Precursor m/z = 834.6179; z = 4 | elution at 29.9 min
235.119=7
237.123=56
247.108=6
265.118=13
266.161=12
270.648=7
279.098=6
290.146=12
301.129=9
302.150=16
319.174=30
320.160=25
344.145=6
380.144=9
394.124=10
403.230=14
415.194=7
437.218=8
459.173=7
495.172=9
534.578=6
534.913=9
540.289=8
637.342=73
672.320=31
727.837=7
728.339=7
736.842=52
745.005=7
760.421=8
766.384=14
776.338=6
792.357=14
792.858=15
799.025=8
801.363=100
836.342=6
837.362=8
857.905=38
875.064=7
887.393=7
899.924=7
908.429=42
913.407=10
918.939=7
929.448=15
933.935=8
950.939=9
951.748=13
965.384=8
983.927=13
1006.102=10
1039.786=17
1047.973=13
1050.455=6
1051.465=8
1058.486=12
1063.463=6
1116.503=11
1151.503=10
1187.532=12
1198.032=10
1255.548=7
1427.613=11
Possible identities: {"FATYDDLDYHKC(triox)TIEEREEYEPHIDR": 0.90}
Protein match: CobW/HypB/UreG nucleotide-binding domain-containing protein (COPRO5265_1089, B5Y9F3) | Precursor neutral mass: 3334.442 Da | Stretches of unproven order: D25-R26
Peak assignments:
y12^2: 801.363
y5: 637.342
int. TY-CO: 237.123
y11^2: 736.842
y14^2: 908.429
y13^2: 857.905
y10^2: 672.320
y5^2: 319.174
b3: 320.160
y24^3: 1039.786
b3-H2O: 302.150
y12-NH3^2: 792.858
y7: 929.448
y12-H2O^2: 792.357
y6: 766.384
y3: 403.230
y16^2: 1047.973
int. TY: 265.118
y22^3: 951.748
y15^2: 983.927
y2: 290.146
y9: 1187.532
y8: 1058.486
int. HK: 266.161
y17^2: 1116.503
y18^2: 1198.032
y21^3: 913.407
y23^3: 1006.102
int. YDD: 394.124
int. YH: 301.129
int. TYDD: 495.172
int. TYD: 380.144
y12^3 isotope: 534.913
y4: 540.289
y18^3: 799.025
y19^3: 837.362
y4^2: 270.648
y11-H2O^2 isotope: 728.339
int. PH: 235.119
y14-NH3^2: 899.924
y19^2: 1255.548
y11-H2O^2: 727.837
int. DDLD: 459.173
y20^3: 875.064
int. EER: 415.194
y12^3: 534.578
int. YD: 279.098
int. DDL: 344.145
int. TY-H2O: 247.108
y25^3: 1063.463

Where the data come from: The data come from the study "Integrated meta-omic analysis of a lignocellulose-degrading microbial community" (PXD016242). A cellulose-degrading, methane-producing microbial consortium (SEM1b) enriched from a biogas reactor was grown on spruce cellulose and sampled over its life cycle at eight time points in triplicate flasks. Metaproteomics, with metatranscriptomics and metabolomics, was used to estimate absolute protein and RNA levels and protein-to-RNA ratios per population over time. Peptides were produced with trypsin as the protease. How were the spectra acquired? On Q Exactive, using HCD.